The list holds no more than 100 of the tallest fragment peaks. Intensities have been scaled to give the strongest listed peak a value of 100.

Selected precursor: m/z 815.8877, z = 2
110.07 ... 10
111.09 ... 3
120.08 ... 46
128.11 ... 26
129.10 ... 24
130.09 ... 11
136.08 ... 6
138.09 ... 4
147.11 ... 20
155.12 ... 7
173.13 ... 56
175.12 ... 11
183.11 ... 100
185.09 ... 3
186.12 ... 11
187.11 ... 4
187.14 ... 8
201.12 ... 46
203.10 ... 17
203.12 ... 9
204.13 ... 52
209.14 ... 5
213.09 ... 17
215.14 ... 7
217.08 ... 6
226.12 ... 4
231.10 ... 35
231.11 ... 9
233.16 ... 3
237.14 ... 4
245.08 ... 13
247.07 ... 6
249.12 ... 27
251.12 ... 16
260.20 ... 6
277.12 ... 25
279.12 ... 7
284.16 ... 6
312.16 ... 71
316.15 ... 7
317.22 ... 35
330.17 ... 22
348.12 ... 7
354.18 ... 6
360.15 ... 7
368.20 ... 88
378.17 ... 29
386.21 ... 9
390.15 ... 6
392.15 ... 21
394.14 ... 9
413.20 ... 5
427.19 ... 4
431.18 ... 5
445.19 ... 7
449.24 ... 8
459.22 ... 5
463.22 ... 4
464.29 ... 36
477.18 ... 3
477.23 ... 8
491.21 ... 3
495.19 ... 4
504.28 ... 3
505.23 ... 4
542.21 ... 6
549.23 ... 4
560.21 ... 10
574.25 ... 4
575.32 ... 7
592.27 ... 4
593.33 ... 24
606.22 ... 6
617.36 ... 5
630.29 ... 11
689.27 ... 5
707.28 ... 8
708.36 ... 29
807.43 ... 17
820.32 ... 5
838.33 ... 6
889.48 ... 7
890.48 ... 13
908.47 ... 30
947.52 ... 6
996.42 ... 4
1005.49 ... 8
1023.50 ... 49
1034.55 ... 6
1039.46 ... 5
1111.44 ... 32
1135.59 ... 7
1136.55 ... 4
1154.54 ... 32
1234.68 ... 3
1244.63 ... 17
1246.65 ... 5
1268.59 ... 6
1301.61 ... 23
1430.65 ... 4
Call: VTEFMDTVDEFLGK
Assignment confidence: 99%
Error: +0.7 ppm
Intensity explained: 70%
Organism: Spodoptera frugiperda
Neutral mass: 1629.761 Da
Residues the ladder does not order: V1-T2
Ion assignments: 120.08 = immonium F, 129.10 = y(1)-H2O, 130.09 = y(1)-NH3, 147.11 = y(1), 173.13 = a(2), 183.11 = b(2)-H2O, 186.12 = y(2)-H2O, 187.11 = y(2)-NH3, 201.12 = b(2), 203.10 = internal-TE-CO, 204.13 = y(2), 213.09 = internal-TE-H2O, 217.08 = internal-DT, 231.10 = internal-TE, 245.08 = internal-DE, 247.07 = internal-MD, 249.12 = internal-EF-CO, 251.12 = internal-FM-CO, 277.12 = internal-EF, 279.12 = internal-FM, 312.16 = b(3)-H2O, 316.15 = internal-DTV, 317.22 = y(3), 330.17 = b(3), 348.12 = internal-MDT, 360.15 = internal-TEF-H2O, 378.17 = internal-TEF, 392.15 = internal-DEF, 394.14 = internal-FMD, 431.18 = internal-DTVD, 445.19 = internal-TVDE, 449.24 = a(4), 459.22 = b(4)-H2O, 464.29 = y(4), 477.23 = b(4), 495.19 = internal-FMDT, 505.23 = internal-DEFL, 575.32 = y(5)-H2O, 593.33 = y(5), 708.36 = y(6), 807.43 = y(7), 908.47 = y(8), 1005.49 = y(9)-H2O, 1023.50 = y(9), 1154.54 = y(10), 1301.61 = y(11), 1430.65 = y(12)

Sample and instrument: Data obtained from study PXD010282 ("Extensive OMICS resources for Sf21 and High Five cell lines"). The study's record names Spodoptera frugiperda and Trichoplusia ni. Experimental condition: strain: Sf21; material: cells; extract: tryptic peptides, high pH reversed-phase prefractionated; method: MaxQuant Andromeda peak list, HCD FTMS. Proteolysis was carried out with trypsin. Processing: isotope clusters collapsed and converted to charge 1; other peaks left as measured.